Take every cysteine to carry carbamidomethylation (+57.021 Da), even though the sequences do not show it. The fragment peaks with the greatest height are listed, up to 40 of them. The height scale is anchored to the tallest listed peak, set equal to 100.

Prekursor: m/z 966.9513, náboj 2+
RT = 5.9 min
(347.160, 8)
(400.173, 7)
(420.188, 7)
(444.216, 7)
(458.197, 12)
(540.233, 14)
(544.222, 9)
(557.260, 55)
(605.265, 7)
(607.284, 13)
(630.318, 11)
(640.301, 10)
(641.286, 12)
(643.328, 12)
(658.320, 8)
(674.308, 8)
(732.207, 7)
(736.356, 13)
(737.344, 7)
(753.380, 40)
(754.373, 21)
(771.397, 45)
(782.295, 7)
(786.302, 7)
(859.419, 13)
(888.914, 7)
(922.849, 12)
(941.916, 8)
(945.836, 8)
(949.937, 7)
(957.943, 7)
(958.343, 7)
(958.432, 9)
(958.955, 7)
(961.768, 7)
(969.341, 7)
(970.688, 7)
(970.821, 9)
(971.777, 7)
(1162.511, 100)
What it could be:
  SQNQVTIPSQDQEHGHK [fairly confident]
Modified residues: none
Calculated mass: 1931.9086 Da
Precursor mass error: -10.6 ppm
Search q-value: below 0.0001
Stretches of unproven order: S1-Q2, N3-Q4, P8-Q12, E13-K17
Marked peaks:
607.28	y5
1162.51	y10
859.42	y15++
458.20	b4
557.26	b5
658.32	b6
771.40	b7
540.23	b5-NH3
640.30	b6-H2O
641.29	b6-NH3
753.38	b7-H2O
754.37	b7-NH3
630.32	a6
957.94	prec-H2O++
958.43	prec-NH3++

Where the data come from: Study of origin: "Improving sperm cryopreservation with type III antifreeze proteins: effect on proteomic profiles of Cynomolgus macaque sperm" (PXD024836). Recorded for this sample: organism: Macaca fascicularis; material: sperm. Proteolysis: trypsin. The experiment used timsTOF Pro as its mass spectrometer.